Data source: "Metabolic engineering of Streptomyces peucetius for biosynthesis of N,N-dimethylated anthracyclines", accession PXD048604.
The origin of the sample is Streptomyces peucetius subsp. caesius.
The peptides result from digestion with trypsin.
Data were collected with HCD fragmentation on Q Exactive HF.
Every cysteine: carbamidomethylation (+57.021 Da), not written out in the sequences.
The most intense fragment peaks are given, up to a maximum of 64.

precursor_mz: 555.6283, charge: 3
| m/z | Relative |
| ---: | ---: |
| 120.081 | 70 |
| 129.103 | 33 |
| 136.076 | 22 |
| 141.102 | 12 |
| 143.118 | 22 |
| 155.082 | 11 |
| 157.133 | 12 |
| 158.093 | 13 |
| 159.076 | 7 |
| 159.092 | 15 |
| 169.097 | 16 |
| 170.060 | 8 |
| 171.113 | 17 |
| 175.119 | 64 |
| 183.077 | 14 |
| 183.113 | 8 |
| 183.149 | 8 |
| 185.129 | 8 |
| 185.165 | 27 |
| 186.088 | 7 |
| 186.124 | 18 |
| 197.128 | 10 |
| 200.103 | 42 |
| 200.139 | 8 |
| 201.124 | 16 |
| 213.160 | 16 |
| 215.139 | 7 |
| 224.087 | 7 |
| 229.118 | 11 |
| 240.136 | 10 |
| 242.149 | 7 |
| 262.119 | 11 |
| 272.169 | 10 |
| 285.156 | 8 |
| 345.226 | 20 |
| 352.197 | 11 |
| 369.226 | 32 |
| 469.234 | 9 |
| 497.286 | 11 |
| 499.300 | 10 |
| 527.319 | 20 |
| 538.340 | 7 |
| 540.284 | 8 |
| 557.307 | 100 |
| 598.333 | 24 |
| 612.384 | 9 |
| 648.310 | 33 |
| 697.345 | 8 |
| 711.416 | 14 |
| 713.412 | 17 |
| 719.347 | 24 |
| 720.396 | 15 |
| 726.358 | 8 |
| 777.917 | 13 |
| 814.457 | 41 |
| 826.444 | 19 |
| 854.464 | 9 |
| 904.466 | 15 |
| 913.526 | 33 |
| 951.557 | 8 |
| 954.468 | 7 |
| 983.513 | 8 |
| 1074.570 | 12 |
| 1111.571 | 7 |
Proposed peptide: WAKGPDALDLTQPPR (90%)
Chemical formula: C75H117N21O22 | Precursor mass error: -3.1 ppm | Explained intensity: 20% | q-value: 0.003 | From protein: DUF6421 family protein (OGH68_04270, A0ABY6I411) | Location: 407-421 | Measured neutral mass: 1663.863 Da | Residues the ladder does not order: W1-A7
Peaks accounted for: 175.119 (y1); 369.226 (y3); 598.333 (y5); 826.444 (y7); 159.092 (imm. W); 711.416 (y6); 158.093 (y1-NH3); 352.197 (y3-NH3); 497.286 (y4); 272.169 (y2); 726.358 (b7); 954.468 (b9)